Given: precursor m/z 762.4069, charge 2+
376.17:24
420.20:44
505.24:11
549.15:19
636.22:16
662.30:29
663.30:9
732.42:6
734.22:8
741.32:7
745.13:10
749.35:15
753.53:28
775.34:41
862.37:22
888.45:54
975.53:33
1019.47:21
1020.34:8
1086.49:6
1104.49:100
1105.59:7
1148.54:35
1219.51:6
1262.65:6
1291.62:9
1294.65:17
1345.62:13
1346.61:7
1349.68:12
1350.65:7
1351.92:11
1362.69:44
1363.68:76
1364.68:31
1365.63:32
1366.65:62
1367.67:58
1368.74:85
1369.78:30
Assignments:
- y3, 376.17
- y4, 505.24
- y5, 636.22
- y6, 749.35
- y7, 862.37
- y8, 975.53
- y9, 1104.49
- b1, 420.20
- b2, 549.15
- b3, 662.30
- b4, 775.34
- b5, 888.45
- b6, 1019.47
- b7, 1148.54
- b8, 1262.65
- b9, 1349.68
- y6-NH3, 732.42
- y9-H2O, 1086.49
- p-H2O++, 753.53
- b3 M+1, 663.30
- b6 M+1, 1020.34
- y9 M+1, 1105.59
- b9 M+1, 1350.65
Top candidate: (itraq8)-DEILLMENSR
Match probability: 0.99
Other possibilities: -
Mods: an iTRAQ 8-plex tag on the N-terminus
Chemical formula: C57[13C]7H110N17[15N]O22S
Theoretical neutral mass: 1522.7968 Da
Error: +1.6 ppm
From protein: Ribonucleoside-diphosphate reductase small chain 2 (RNR4, P49723)
Residues: 24-33
Taxon: Saccharomyces cerevisiae
Precursor neutral mass: 1522.799 Da

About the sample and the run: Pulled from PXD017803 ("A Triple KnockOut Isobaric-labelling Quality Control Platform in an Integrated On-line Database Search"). This one is from Saccharomyces cerevisiae. The protease used was trypsin. Frag. method: CID. Expect fragment mass errors of up to 0.5 m/z.